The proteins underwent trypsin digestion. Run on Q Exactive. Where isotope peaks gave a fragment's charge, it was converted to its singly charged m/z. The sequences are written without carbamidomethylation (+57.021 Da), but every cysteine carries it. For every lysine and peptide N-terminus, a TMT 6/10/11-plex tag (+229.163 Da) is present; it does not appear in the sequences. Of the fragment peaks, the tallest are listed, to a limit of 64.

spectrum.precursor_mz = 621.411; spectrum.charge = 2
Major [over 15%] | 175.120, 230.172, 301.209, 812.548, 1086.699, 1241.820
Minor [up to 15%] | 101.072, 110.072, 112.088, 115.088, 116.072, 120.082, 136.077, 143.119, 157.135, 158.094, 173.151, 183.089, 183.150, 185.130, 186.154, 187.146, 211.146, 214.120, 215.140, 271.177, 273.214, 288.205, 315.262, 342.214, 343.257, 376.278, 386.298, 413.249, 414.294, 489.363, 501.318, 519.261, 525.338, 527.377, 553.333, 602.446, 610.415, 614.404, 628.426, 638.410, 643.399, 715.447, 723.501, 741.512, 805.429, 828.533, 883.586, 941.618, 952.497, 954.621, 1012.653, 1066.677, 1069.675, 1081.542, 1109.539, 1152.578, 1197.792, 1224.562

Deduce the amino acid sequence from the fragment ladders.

The 2+ precursor ion, m/z 621.411, has neutral mass 1240.807 Da.

With water plus a proton (19.018) as the starting point, the y ladder from the C-terminus reads:
y1 175.120: +156.102 = R
y2 288.205: +113.085 = L/I
y? 501.318: +213.113 = maybe G + R, or N + V; order not shown
y? 614.404: +113.086 = L/I
y? 715.447: +101.043 = T
y? 828.533: +113.086 = L/I
y? 941.618: +113.085 = L/I
The gap from the last y ion to the whole peptide (MH+) is 300.20, which corresponds to A with the terminal +229.16

Series: b; read from: N-terminus; start: a proton (1.007):
b1 301.209: +300.202 = A with the terminal +229.16
b2 414.294: +113.085 = L/I
b3 527.377: +113.083 = L/I
b4 628.426: +101.049 = T
b5 741.512: +113.086 = L/I
b6 812.548: +71.036 = A
b7 883.586: +71.038 = A
b8 954.621: +71.035 = A
Gap from the last b ion to MH+ - H2O: 269.18 = maybe L/I + R; order not shown

Calculated mass 1240.807 Da; matched peptide ALLTIAAAIR. These steps cannot tell L from I.

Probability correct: 99%
Fragment matches:
112.088 immonium R-NH3
158.094 y1-NH3
175.120 y1
214.120 internal-AAA
230.172 whole tag
271.177 y2-NH3
273.214 a1
288.205 y2
301.209 b1
342.214 y3-NH3
386.298 a2
413.249 y4-NH3
414.294 b2
501.318 y5
527.377 b3
610.415 b4-H2O
614.404 y6
628.426 b4
715.447 y7
723.501 b5-H2O
741.512 b5
812.548 b6
828.533 y8
883.586 b7
941.618 y9
954.621 b8
1241.820 p